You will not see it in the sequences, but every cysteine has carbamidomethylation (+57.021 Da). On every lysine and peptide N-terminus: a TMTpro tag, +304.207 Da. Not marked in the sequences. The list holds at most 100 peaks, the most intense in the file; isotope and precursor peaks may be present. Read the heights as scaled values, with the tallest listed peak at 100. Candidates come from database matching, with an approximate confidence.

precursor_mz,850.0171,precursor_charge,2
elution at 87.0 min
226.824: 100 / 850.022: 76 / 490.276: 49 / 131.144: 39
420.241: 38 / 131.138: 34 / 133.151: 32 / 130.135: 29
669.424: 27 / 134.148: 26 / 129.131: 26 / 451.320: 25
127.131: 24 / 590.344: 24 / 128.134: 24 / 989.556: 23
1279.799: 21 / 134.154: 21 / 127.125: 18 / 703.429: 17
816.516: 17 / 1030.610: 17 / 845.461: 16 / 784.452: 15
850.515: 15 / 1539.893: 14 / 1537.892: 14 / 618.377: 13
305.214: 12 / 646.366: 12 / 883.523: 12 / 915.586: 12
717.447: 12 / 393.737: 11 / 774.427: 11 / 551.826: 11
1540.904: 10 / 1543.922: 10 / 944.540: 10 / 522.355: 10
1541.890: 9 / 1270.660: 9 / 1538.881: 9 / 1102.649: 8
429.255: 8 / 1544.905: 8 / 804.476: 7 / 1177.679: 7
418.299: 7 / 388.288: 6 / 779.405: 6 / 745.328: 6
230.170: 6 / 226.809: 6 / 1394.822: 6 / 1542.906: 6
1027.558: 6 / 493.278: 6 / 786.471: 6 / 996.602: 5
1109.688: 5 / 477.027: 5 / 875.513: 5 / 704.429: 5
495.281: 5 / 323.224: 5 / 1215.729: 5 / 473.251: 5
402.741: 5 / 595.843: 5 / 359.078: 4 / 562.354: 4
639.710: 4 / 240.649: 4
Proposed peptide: N[Deamidated]GILLVDFAK
P(correct): 0.99
Elemental formula: C67[13C]14H133N13[15N]4O21 | Monoisotopic mass: 1698.0213 Da | Mass error: -1.0 ppm | Bond coverage: 8 of 9 | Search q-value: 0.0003 | Protein match: Efflux transporter (nolG, Q6MIU0) | Location: 939-948 | Taxon: Bdellovibrio bacteriovorus | Residues the ladder does not order: G2-I3
Assignments: 451.320 (y1), 522.355 (y2), 669.424 (y3), 784.452 (y4), 883.523 (y5), 996.602 (y6), 1109.688 (y7), 1279.799 (y9), 420.241 (b1), 590.344 (b3), 703.429 (b4), 816.516 (b5), 915.586 (b6), 1030.610 (b7), 1177.679 (b8), 562.354 (a3), 850.022 (parent²⁺), 305.214 (whole tag), 127.125 (reporter ion), 127.131 (reporter ion), 128.134 (reporter ion), 129.131 (reporter ion), 130.135 (reporter ion), 131.138 (reporter ion), 131.144 (reporter ion), 133.151 (reporter ion), 134.148 (reporter ion), 134.154 (reporter ion), 704.429 (b4 isotope)

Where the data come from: Protease for the digest: trypsin. The mass spectrometer used for acquisition was Orbitrap Fusion Lumos.